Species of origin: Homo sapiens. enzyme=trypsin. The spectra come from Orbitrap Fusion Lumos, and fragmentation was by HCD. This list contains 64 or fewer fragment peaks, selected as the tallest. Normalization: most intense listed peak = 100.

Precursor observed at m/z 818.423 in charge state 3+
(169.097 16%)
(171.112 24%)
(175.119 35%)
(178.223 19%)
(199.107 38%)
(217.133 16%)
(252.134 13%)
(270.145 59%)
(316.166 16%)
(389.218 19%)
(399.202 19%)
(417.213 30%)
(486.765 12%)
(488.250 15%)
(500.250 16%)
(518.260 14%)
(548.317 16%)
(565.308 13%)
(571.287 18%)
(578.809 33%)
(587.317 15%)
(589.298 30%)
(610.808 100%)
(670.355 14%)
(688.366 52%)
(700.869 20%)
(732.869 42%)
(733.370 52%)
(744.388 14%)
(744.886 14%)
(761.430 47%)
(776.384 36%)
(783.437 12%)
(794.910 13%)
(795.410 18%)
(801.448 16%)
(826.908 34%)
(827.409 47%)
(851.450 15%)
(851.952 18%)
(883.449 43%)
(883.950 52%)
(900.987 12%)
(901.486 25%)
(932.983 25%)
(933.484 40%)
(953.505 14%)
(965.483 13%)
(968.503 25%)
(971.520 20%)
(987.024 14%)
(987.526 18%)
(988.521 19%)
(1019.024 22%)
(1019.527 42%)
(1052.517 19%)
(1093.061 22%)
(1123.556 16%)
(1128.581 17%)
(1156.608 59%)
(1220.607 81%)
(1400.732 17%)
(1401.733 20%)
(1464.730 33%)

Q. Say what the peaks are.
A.
| m/z | ion |
|---|---|
| 175.119 | y1 +R |
| 565.308 | y4 +KFD |
| 761.430 | y6 +PV |
| 965.483 | y8 +GM(+15.99) |
| 1052.517 | y9 +S |
| 1123.556 | y10 +A |
| 1220.607 | y11 +P |
| 610.808 | y11^2 |
| 1464.730 | y13 +PF |
| 732.869 | y13^2 |
| 776.384 | y14^2 +S |
| 826.908 | y15^2 +T |
| 883.449 | y16^2 +L |
| 932.983 | y17^2 +V |
| 968.503 | y18^2 +A |
| 1019.024 | y19^2 +T |
| 199.107 | b2 +TP |
| 270.145 | b3 +A |
| 417.213 | b4 +F |
| 518.260 | b5 +T |
| 589.298 | b6 +A |
| 688.366 | b7 +V |
| 801.448 | b8 +L |
| 1401.733 | b14 |
| 901.486 | y8-64 |
| 988.521 | y9-64 |
| 1156.608 | y11-64 |
| 578.809 | y11-64^2 |
| 1400.732 | y13-64 |
| 700.869 | y13-64^2 |
| 744.388 | y14-64^2 |
| 794.910 | y15-64^2 |
| 851.450 | y16-64^2 |
| 900.987 | y17-64^2 |
| 987.024 | y19-64^2 |
| 252.134 | b3-18 |
| 399.202 | b4-18 |
| 500.250 | b5-18 |
| 571.287 | b6-18 |
| 670.355 | b7-18 |
| 783.437 | b8-18 |
| 971.520 | b10-18 |
| 171.112 | a2 |
| 389.218 | a4 |
| 169.097 | int(PA) |
| 316.166 | int(PAF) |
| 488.250 | int(PAFTA) |
| 587.317 | int(PVKFD) |
| 733.370 | y13^2 isotope |
| 744.886 | y14-64^2 isotope |
| 795.410 | y15-64^2 isotope |
| 827.409 | y15^2 isotope |
| 851.952 | y16-64^2 isotope |
| 883.950 | y16^2 isotope |
| 933.484 | y17^2 isotope |
| 987.526 | y19-64^2 isotope |
| 1019.527 | y19^2 isotope |

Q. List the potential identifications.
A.
1. TPAFTAVLTSPFPASGM(+15.99)PVKFDR (confident)

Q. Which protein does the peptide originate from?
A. Collagen alpha-2(VIII) chain (COL8A2, P25067), residues 574 to 596.

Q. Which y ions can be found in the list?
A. y1, y4, y6, y8, y9, y10, y11, y13, y14, y15, y16, y17, y18 and y19.

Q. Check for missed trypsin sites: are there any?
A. 1 missed: after K20.

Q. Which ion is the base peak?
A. m/z 610.808 is assigned as y11^2, that is, the last 11 residues (PASGMPVKFDR), charge 2+.